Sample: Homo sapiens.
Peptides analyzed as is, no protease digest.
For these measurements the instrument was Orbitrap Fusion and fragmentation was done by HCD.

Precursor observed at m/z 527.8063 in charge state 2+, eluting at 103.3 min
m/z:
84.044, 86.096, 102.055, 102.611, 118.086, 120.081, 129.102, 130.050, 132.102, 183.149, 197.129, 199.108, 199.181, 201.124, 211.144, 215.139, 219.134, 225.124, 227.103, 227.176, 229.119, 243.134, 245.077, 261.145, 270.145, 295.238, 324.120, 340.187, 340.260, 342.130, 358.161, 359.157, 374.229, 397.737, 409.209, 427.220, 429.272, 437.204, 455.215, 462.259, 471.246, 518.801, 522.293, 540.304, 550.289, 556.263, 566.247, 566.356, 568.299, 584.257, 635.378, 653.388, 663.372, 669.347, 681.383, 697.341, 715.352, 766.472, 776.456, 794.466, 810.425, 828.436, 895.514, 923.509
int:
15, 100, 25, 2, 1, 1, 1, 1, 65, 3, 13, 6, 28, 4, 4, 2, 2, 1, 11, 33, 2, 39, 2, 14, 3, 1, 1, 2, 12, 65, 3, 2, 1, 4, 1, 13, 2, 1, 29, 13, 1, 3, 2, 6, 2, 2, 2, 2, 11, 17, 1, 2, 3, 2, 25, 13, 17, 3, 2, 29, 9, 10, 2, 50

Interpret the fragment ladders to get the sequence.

The 2+ precursor ion, m/z 527.8063, has neutral mass 1053.598 Da.

y fragments, read from the C-terminus, starting with one water and one proton (19.018):
y1 132.102: +113.084 = L/I
y2 261.145: +129.043 = E
y3 374.229: +113.084 = L/I
y? 715.352: +341.123 = an unassigned stretch
y? 828.436: +113.084 = L/I
From: last y ion; to: whole peptide (MH+); difference: 226.17 = perhaps L/I + L/I

b series, N-terminal end first, starting from the mass of a proton (1.007):
b2 227.176: +226.169 = perhaps L/I + L/I
b3 340.260: +113.084 = L/I
b5 566.356: +226.096 = a gap that fits E + P (order open)
b6 681.383: +115.027 = D
b7 794.466: +113.083 = L/I
b8 923.509: +129.043 = E
Delta mass, final b ion to full peptide (MH+ minus water): 113.09 = L/I

These steps get as far as [226.169]L[226.096]DLEL, leaving the gaps open. Read L as L or I.

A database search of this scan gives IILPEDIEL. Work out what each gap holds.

- II: calculated 226.168, observed 226.169
- PE: calculated 226.095, observed 226.096
Its calculated mass is 1053.596 Da, and the precursor gives 1053.598.

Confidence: secure
Assigned peaks:
m/z 84.044: immonium E-H2O
m/z 86.096: immonium L/I
m/z 102.055: immonium E
m/z 132.102: y(1)+
m/z 183.149: internal LP-CO
m/z 199.108: internal PE-CO
m/z 199.181: a(2)+
m/z 201.124: internal DI-CO
m/z 211.144: internal LP
m/z 227.103: internal PE
m/z 227.176: b(2)+
m/z 229.119: internal DI
m/z 243.134: y(2)-H2O+
m/z 245.077: internal ED
m/z 261.145: y(2)+
m/z 324.120: internal PED-H2O
m/z 340.187: internal LPE
m/z 340.260: b(3)+
m/z 342.130: internal PED
m/z 358.161: internal EDI
m/z 374.229: y(3)+
m/z 455.215: internal LPED
m/z 471.246: y(4)-H2O+
m/z 518.801: p-H2O++
m/z 566.356: b(5)+
m/z 584.257: internal PEDIE
m/z 653.388: a(6)+
m/z 663.372: b(6)-H2O+
m/z 681.383: b(6)+
m/z 697.341: y(6)-H2O+
m/z 715.352: y(6)+
m/z 766.472: a(7)+
m/z 776.456: b(7)-H2O+
m/z 794.466: b(7)+
m/z 810.425: y(7)-H2O+
m/z 828.436: y(7)+
m/z 895.514: a(8)+
m/z 923.509: b(8)+